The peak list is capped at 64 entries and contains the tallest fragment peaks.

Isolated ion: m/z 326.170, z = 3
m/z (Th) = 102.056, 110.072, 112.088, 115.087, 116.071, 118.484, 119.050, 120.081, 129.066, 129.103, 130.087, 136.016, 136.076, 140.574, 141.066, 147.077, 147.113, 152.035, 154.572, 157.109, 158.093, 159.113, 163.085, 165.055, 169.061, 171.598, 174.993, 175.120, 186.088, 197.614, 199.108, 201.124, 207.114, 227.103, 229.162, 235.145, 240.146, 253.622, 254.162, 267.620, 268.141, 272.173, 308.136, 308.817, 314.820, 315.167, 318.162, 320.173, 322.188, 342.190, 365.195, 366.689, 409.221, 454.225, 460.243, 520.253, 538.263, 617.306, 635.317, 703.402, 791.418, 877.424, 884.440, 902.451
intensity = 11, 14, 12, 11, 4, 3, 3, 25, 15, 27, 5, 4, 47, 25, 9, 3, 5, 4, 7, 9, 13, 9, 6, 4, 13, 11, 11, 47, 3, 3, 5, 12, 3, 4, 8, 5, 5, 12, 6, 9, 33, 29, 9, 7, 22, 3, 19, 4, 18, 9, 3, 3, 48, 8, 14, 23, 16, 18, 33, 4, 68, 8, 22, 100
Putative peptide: GQRPESFR - secure
Monoisotopic mass: 975.4886 Da
Bond coverage: 7 of 7
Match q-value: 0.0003
Protein: Sigma intracellular receptor 2 (Tmem97, Q8VD00)
Protein positions: 131-138
Species: Mus musculus
Residues the ladder does not order: none
Peak labels: 175.120 y_1; 322.188 y_2; 409.221 y_3; 538.263 y_4; 635.317 y_5; 318.162 y_5(2+); 791.418 y_6; 460.243 y_7(2+); 186.088 b_2; 342.190 b_3; 171.598 b_3(2+); 157.109 y_1-H2O; 520.253 y_4-H2O; 617.306 y_5-H2O; 902.451 y_7-NH3; 169.061 b_2-NH3; 163.085 b_3-NH3(2+); 158.093 a_2; 199.108 int(PE-CO); 227.103 int(PE); 254.162 int(RP); 102.056 imm. E; 112.088 imm. R-NH3; 120.081 imm. F

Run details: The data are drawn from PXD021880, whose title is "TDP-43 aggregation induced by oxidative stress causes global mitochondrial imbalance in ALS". The origin of the sample is Mus musculus. The proteins underwent trypsin digestion. Recorded on Q Exactive HF. Fragment m/z values are singly charged equivalents where a charge could be assigned, and as recorded otherwise.